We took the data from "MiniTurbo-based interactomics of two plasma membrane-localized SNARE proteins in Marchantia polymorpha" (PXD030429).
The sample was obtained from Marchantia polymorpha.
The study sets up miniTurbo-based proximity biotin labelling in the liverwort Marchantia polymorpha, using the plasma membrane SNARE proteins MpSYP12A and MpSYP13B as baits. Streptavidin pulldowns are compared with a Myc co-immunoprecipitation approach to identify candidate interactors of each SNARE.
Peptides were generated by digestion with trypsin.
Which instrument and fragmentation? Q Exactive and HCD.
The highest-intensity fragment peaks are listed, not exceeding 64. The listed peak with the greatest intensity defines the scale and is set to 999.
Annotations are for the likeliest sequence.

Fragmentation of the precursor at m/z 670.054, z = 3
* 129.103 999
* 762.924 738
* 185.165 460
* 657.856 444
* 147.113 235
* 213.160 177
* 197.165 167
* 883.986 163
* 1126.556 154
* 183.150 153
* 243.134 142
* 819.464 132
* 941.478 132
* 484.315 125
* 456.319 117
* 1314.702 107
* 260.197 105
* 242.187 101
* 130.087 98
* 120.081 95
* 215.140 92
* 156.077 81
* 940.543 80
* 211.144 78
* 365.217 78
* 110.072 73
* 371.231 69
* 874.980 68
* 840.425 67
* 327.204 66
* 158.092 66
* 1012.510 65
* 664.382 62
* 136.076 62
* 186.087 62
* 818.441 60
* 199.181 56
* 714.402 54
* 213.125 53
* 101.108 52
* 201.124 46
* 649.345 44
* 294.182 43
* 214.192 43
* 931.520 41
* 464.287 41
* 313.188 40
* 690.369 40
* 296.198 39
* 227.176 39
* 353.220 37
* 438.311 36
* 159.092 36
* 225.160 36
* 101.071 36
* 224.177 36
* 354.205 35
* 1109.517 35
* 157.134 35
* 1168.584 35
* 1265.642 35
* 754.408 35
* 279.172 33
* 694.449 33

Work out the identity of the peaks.
147.113 y1, 260.197 y2, 1314.702 y11, 657.856 y11 2+, 714.402 y12 2+, 762.924 y13 2+, 819.464 y14 2+, 883.986 y15 2+, 242.187 b2, 371.231 b3, 484.315 b4, 694.449 b6, 818.441 b14 2+, 874.980 b15 2+, 931.520 b16 2+, 129.103 y1-H2O, 130.087 y1-NH3, 649.345 y11-NH3 2+, 754.408 y13-NH3 2+, 224.177 b2-H2O, 225.160 b2-NH3, 353.220 b3-H2O, 354.205 b3-NH3, 101.108 a1, 214.192 a2, 456.319 a4, 664.382 prec-NH3 3+, 183.150 internal IP-CO, 199.181 internal IL-CO, 211.144 internal IP, 215.140 internal IE-CO, 227.176 internal IL, 243.134 internal IE, 101.071 imm Q

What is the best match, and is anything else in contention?
KIEIPLPNEQSRTEILK
Probability correct: 99%
Runners-up: none in contention
Probable second peptide in the scan: LVNATDNFVAFK (2+), giving 213.160 b2, 294.182 y2, 327.204 b3, 365.217 y3, 464.287 y4, 840.425 y7, 941.478 y8, 1012.510 y9, 1126.556 y10